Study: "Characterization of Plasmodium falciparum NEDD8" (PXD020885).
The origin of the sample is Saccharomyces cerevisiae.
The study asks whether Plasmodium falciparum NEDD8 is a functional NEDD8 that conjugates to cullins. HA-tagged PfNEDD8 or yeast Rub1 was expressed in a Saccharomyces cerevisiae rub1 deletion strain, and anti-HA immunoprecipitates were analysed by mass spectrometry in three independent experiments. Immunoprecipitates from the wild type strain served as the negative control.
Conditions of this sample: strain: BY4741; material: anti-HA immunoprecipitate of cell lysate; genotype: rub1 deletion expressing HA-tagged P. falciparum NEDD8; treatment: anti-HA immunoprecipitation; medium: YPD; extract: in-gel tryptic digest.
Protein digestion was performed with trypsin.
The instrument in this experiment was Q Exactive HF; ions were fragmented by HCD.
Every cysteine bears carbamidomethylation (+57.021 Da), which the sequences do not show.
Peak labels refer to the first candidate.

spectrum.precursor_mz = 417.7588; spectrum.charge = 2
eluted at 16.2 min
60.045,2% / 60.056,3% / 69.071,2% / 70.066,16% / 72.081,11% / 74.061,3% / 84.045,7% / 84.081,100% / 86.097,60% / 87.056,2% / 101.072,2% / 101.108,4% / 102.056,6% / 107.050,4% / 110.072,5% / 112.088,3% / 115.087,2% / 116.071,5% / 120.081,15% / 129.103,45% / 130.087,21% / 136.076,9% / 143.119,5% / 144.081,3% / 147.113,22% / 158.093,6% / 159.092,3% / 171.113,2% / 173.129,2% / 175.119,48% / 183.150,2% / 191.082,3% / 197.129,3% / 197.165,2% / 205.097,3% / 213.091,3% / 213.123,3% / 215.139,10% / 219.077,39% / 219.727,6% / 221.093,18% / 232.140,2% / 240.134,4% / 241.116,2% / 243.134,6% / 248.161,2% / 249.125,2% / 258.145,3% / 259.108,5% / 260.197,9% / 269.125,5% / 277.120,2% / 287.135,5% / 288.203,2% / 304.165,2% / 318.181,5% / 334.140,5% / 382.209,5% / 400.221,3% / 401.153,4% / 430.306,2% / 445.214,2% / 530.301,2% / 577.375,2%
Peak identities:
* 147.113 = y1 +K
* 260.197 = y2 +L
* 430.306 = y4 +GI
* 577.375 = y5 +F
* 258.145 = b2 +KE
* 129.103 = y1-H2O
* 130.087 = y1-NH3
* 240.134 = b2-H2O
* 241.116 = b2-NH3
* 445.214 = b4-NH3
* 101.108 = a1
* 318.181 = FGI internal
* 334.140 = EFG internal
* 84.045 = immonium E-H2O
* 84.081 = immonium K-NH3
* 86.097 = immonium L/I
* 102.056 = immonium E
* 120.081 = immonium F
Candidate: KEFGILK
Est. probability: 35%